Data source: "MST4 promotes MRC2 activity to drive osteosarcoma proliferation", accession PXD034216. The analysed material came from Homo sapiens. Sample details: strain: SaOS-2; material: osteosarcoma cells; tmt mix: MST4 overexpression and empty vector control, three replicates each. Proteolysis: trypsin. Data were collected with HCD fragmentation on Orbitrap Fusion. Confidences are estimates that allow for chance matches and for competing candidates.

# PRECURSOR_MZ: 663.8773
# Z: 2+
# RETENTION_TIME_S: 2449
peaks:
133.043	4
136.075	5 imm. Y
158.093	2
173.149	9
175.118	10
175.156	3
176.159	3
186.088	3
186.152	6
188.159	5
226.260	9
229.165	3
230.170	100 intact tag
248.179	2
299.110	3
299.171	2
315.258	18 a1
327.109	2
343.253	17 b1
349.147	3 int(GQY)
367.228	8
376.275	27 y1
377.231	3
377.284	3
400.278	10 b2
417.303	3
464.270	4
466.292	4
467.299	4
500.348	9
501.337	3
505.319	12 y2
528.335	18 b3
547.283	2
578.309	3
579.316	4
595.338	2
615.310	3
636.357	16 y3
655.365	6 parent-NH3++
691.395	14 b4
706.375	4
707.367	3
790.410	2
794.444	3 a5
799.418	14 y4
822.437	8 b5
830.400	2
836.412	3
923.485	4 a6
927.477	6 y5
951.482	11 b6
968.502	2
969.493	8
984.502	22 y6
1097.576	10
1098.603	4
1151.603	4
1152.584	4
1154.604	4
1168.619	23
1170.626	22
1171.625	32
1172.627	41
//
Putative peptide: [TMT6plex]-LGQYMEK[TMT6plex] - very high
Chemical formula: C54[13C]8H101N11[15N]2O16S
Error: -1.4 ppm
Intensity explained: 52%
Bonds covered: 6 of 6
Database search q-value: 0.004
From protein: Extended synaptotagmin-1 (ESYT1, Q9BSJ8)
Taxon: Homo sapiens
Specificity: one end was not made by the enzyme